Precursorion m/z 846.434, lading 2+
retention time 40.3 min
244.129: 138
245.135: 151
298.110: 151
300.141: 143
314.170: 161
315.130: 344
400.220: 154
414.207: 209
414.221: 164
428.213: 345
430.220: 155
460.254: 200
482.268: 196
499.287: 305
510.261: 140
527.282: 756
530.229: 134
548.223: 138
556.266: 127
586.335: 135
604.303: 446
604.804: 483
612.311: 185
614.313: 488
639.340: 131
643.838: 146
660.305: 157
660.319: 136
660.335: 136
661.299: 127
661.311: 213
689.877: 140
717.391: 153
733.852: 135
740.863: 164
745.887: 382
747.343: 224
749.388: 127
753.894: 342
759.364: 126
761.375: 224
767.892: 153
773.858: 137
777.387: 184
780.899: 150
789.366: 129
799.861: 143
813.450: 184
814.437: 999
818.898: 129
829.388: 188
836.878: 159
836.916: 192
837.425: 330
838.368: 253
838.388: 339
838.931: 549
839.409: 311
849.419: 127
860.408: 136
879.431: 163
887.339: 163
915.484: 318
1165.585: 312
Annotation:
460.25 y4
717.39 y7
814.44 y8
915.48 y9
1165.59 y11
753.89 y14++
315.13 b3
428.21 b4
527.28 b5
614.31 b6
777.39 b7
510.26 b5-NH3
759.36 b7-H2O
860.41 b8-H2O
400.22 a4
499.29 a5
837.43 prec-H2O++
Putative IDs:
  GQELVSYTPTGVN(deam)GLR (95%)
Modifications: deamidation on N13; Elemental formula: C73H118N20O26; Neutral mass: 1690.853 Da

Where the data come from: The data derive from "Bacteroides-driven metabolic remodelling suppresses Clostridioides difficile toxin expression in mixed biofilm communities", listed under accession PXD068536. The sample derives from Phocaeicola dorei CL02T00C15. Sample details: strain: CL02T00C15; medium: SAB+ broth. Peptides were produced with trypsin as the protease. The instrument in this experiment was timsTOF Pro.